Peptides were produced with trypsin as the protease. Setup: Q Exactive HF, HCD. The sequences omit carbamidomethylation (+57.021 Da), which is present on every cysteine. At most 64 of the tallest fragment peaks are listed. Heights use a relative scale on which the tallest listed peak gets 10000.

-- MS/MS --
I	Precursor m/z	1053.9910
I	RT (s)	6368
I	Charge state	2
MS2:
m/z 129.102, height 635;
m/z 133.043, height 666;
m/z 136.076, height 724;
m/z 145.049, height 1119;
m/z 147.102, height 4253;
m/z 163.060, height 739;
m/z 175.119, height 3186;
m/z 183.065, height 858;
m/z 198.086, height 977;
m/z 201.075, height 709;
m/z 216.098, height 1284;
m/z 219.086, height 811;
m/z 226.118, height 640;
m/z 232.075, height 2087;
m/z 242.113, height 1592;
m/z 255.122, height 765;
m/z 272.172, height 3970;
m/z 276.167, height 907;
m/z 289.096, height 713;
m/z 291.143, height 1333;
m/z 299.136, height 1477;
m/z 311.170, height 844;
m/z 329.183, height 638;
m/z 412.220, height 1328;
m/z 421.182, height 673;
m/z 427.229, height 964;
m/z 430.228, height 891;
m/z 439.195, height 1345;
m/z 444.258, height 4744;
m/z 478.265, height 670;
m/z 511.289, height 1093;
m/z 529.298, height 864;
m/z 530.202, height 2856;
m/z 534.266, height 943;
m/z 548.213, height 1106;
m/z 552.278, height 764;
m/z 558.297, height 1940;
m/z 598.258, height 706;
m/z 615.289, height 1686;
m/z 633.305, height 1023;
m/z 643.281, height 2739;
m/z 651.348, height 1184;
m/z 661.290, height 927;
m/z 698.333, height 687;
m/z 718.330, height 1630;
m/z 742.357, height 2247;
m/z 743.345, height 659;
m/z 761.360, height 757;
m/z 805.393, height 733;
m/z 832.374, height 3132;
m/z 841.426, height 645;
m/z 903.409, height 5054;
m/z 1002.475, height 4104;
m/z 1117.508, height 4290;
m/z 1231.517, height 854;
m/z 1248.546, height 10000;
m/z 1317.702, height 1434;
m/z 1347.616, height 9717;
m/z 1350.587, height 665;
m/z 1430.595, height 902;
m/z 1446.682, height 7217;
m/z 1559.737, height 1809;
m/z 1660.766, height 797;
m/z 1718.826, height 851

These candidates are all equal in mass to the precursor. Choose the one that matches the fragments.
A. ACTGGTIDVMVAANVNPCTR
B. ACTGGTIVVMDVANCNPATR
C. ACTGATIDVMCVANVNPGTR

B = ACTGGTIVVMDVANCNPATR. Count the b and y ions that match: 8 for A, 15 for B and 4 for C.

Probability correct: 0.99
Labelled peaks: 1248.546 y11 | 1347.616 y12 | 1446.682 y13 | 903.409 y8 | 444.258 y4 | 1117.508 y10 | 1002.475 y9 | 175.119 y1 | 832.374 y7 | 530.202 b6-H2O | 643.281 b7-H2O | 742.357 b8-H2O | 232.075 b2 | 558.297 y5 | 718.330 y6 | 216.098 int(TGG) | 548.213 b6 | 633.305 a7 | 198.086 int(TGG-H2O) | 427.229 y4-NH3 | 661.290 b7 | 276.167 y2 | 1231.517 y11-NH3 | 133.043 immonium C(cam) | 841.426 b9-H2O | 329.183 int(GGTI)